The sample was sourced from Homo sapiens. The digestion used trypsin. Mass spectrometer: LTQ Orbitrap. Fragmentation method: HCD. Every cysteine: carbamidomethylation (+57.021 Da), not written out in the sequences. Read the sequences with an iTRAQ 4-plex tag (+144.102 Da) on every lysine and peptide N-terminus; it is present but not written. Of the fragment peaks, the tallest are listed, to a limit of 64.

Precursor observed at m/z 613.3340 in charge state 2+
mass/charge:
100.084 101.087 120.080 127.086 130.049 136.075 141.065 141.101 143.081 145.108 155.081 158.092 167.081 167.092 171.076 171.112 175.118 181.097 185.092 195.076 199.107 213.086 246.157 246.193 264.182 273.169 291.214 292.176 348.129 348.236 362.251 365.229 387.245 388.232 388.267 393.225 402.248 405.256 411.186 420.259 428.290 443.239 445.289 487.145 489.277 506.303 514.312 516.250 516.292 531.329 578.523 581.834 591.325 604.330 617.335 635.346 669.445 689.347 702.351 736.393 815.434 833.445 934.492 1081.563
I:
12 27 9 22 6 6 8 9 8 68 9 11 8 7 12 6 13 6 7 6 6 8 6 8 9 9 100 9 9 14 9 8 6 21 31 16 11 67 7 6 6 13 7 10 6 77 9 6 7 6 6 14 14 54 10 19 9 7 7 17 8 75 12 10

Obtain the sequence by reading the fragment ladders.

Taking the precursor at m/z 613.3340 with its charge of 2+, we get a neutral mass of 1224.653 Da.

y series read C-terminus first; origin at water plus a proton (19.018):
y1 291.214: +272.196 = K(+144.10)
y2 405.256: +114.042 = N
y3 506.303: +101.047 = T
y4 635.346: +129.043 = E
y5 736.393: +101.047 = T
y6 833.445: +97.052 = P
y7 934.492: +101.047 = T
Last y ion to whole peptide (MH+): 291.17 = F with the terminal +144.10

From a start of one proton (1.007), the b ions read from the N-terminal end:
b1 292.176: +291.169 = F with the terminal +144.10
b2 393.225: +101.049 = T
b4 591.325: +198.100 = a gap that may be P + T (this step gives no order)

The matching sequence is FTPTETNK, which has a calculated mass of 1224.659 Da.

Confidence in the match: 99%
Annotated peaks: 291.214 = y1, 405.256 = y2, 506.303 = y3, 635.346 = y4, 736.393 = y5, 833.445 = y6, 934.492 = y7, 292.176 = b1, 393.225 = b2, 591.325 = b4, 387.245 = y2-H2O, 388.232 = y2-NH3, 489.277 = y3-NH3, 617.335 = y4-H2O, 815.434 = y6-H2O, 702.351 = b5-H2O, 264.182 = a1, 365.229 = a2, 604.330 = precursor-H2O^2, 171.112 = internal-TP-CO, 181.097 = internal-TP-H2O, 199.107 = internal-TP, 120.080 = F immonium, 145.108 = intact tag